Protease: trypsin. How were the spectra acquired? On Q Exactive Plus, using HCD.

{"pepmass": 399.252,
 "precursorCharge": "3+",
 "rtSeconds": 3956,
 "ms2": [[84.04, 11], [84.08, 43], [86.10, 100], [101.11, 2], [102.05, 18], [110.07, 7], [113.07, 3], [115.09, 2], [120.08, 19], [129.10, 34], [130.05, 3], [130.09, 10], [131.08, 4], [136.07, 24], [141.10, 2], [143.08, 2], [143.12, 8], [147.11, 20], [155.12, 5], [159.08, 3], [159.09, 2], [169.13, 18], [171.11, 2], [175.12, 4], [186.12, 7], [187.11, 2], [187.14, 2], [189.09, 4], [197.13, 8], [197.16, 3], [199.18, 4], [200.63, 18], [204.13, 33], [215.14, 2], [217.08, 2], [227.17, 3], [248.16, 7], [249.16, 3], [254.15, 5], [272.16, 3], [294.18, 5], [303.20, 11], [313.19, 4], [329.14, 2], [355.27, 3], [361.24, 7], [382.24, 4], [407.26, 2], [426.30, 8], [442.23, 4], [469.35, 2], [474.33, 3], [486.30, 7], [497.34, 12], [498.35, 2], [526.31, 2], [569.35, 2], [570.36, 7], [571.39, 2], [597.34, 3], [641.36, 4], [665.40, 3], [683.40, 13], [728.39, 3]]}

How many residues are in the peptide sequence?
Peptide length = 12 residues.

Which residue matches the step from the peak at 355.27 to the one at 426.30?
Between the peaks lies a gap of 71.03, matching alanine (A), for which the residue mass is 71.04.

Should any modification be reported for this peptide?
No.

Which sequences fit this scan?
KLLAAEGLPVGK (confidence 99%)

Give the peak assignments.
imm(E-H2O) (84.04); imm(K-NH3) (84.08); imm(L/I) (86.10); a1 (101.11); imm(E) (102.05); int. AA-CO (115.09); y1-H2O (129.10); y1-NH3 (130.09); int. AA (143.08); int. GL-CO (143.12); y1 (147.11); b3-H2O++ (169.13); int. GL (171.11); y2-H2O (186.12); y2-NH3 (187.11); int. PV (197.13); int. LL-CO (199.18); y4++ (200.63); y2 (204.13); int. LL (227.17); int. PVG (254.15); y3 (303.20); int. AAEG (329.14); b3 (355.27); y4-H2O (382.24); b4 (426.30); a5 (469.35); b5 (497.34); y6 (570.36); b7-H2O (665.40); b7 (683.40)

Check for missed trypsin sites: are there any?
1 skipped, after K1.

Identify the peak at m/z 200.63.
The peak at m/z 200.63 is the ion y4++, which here means the last 4 residues (PVGK), charge 2+.